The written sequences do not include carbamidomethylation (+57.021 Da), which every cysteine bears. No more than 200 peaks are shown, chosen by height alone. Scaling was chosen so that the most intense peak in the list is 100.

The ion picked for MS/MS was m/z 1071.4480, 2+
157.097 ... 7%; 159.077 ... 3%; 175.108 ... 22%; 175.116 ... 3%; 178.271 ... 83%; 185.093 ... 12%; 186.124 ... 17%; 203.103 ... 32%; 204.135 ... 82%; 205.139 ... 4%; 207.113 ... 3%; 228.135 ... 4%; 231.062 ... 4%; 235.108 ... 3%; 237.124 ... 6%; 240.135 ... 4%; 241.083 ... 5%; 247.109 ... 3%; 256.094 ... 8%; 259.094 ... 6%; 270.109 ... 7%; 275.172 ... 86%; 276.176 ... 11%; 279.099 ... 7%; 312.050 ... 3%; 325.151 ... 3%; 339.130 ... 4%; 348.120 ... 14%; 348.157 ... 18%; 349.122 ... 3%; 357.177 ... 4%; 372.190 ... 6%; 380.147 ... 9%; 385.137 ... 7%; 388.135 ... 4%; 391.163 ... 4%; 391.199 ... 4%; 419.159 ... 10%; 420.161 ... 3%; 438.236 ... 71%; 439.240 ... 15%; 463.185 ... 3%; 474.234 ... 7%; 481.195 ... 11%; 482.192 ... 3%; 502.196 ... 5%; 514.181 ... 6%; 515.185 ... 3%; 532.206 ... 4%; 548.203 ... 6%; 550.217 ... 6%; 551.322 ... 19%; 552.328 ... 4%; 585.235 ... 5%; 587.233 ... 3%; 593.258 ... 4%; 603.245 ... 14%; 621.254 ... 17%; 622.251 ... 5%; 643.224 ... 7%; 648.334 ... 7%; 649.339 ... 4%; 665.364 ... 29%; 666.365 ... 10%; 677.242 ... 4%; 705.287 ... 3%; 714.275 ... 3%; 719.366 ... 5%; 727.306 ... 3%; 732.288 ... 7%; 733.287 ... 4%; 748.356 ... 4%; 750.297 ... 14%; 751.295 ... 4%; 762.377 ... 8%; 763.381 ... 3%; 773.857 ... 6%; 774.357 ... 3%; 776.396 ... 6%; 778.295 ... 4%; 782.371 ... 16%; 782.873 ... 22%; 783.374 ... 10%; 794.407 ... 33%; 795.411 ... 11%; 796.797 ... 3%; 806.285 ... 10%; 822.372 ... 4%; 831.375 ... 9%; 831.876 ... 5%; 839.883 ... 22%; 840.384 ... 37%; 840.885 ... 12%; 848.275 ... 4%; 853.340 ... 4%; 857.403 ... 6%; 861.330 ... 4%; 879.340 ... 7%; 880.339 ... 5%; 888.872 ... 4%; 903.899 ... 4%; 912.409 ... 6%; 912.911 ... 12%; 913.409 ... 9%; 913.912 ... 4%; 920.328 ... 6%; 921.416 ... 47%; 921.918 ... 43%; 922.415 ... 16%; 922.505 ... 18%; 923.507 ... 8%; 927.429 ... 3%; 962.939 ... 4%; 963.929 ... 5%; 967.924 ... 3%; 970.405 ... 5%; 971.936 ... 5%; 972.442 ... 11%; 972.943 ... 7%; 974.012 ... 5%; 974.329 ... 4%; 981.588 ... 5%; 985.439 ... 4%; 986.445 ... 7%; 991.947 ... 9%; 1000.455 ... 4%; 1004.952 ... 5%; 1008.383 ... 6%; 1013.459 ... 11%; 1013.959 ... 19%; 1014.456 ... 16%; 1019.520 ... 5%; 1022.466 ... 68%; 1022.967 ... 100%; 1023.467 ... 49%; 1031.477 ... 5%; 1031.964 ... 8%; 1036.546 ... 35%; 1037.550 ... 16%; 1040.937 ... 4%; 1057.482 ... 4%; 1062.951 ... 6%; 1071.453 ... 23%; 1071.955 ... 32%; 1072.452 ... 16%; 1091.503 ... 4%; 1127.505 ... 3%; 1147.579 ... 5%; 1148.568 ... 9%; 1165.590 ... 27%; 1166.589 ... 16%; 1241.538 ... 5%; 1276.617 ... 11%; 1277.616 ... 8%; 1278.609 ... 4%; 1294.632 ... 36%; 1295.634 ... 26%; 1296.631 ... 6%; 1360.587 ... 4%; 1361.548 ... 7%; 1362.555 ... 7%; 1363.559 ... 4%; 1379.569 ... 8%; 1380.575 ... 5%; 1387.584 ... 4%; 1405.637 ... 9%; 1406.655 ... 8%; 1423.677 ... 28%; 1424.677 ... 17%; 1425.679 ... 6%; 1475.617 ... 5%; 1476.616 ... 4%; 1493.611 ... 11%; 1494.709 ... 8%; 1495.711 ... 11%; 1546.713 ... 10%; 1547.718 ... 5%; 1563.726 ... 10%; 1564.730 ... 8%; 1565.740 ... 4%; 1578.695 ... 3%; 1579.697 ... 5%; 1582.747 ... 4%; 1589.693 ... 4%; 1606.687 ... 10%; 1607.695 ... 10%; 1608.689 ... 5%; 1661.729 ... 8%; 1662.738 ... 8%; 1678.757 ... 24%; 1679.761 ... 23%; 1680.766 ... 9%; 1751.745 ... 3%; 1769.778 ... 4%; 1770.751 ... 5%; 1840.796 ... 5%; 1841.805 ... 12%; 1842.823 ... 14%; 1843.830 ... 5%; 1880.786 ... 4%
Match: TTYDS(+79.97)AEEENKENLYAGK (prob. 0.99)
Modified residues: phosphorylation on S5
Chemical formula: C87H133N22O39P
Monoisotopic mass: 2140.8838 Da
Error: -1.1 ppm
Matched intensity: 70%
Order not shown by the fragments: G17-K18
Assigned peaks: 1022.967 -> p-98^2 isotope, 275.172 -> y3, 204.135 -> y2, 438.236 -> y4, 1022.466 -> p-98^2, 1023.467 -> p-98^2 2nd isotope, 921.416 -> y16-98^2, 921.918 -> y16-98^2 isotope, 840.384 -> y15-98^2 isotope, 1294.632 -> y11, 1036.546 -> y9, 794.407 -> y7, 203.103 -> b2, 1071.955 -> p^2 isotope, 665.364 -> y6, 1423.677 -> y12, 1165.590 -> y10, 1295.634 -> y11 isotope, 1678.757 -> y15-98, 1071.453 -> p^2, 1679.761 -> y15-98 isotope, 175.108 -> a2, 839.883 -> y15-98^2, 782.873 -> y14-98^2 isotope, 551.322 -> y5, 922.505 -> y8, 348.157 -> b3-18, 1424.677 -> y12 isotope, 621.254 -> b6-98, 186.124 -> y2-18, 922.415 -> y16-98^2 2nd isotope, 1072.452 -> p^2 2nd isotope, 1037.550 -> y9 isotope, 1166.589 -> y10 isotope, 782.371 -> y14-98^2, 439.240 -> y4 isotope, 750.297 -> b7-98, 840.885 -> y15-98^2 2nd isotope, 185.093 -> b2-18, 481.195 -> b4, 276.176 -> y3 isotope, 795.411 -> y7 isotope, 1495.711 -> y13 isotope, 1493.611 -> b13-98, 1276.617 -> y11-18, 1607.695 -> b14-98 isotope, 783.374 -> y14-98^2 2nd isotope, 1563.726 -> y14-98, 1606.687 -> b14-98, 666.365 -> y6 isotope, 380.147 -> internal TYD, 1680.766 -> y15-98 2nd isotope, 1148.568 -> y10-17, 1494.709 -> y13, 1277.616 -> y11-18 isotope, 1564.730 -> y14-98 isotope, 923.507 -> y8 isotope, 1379.569 -> b12-98, 279.099 -> internal YD, 879.340 -> b8-98, 648.334 -> y6-17, 259.094 -> internal EE, 776.396 -> y7-18, 1425.679 -> y12 2nd isotope, 550.217 -> b5-98, 1296.631 -> y11 2nd isotope, 372.190 -> internal ENK, 1008.383 -> b9-98, 1019.520 -> y9-17, 241.083 -> internal EE-18, 1840.796 -> b16-98, 1608.689 -> b14-98 2nd isotope, 1147.579 -> y10-18, 970.405 -> y16^2, 1380.575 -> b12-98 isotope, 880.339 -> b8-98 isotope, 622.251 -> b6-98 isotope, 971.936 -> y17-98^2, 1565.740 -> y14-98 2nd isotope, 357.177 -> internal ENL, 388.135 -> internal EEE, 552.328 -> y5 isotope, 205.139 -> y2 isotope, 848.275 -> b7, 391.199 -> internal NLY, 228.135 -> internal NL, 751.295 -> b7-98 isotope, 1278.609 -> y11-18 2nd isotope, 888.872 -> y15^2, 649.339 -> y6-17 isotope, 463.185 -> b4-18, 235.108 -> internal YA, 207.113 -> internal YA-28, 482.192 -> b4 isotope

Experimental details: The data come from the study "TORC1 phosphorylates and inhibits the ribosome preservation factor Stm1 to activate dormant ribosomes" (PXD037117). Organisms in this study: Saccharomyces cerevisiae and Homo sapiens. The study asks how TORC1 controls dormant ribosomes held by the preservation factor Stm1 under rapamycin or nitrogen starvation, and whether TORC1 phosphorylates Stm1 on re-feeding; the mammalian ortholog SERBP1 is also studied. The data come from Orbitrap Fusion Lumos.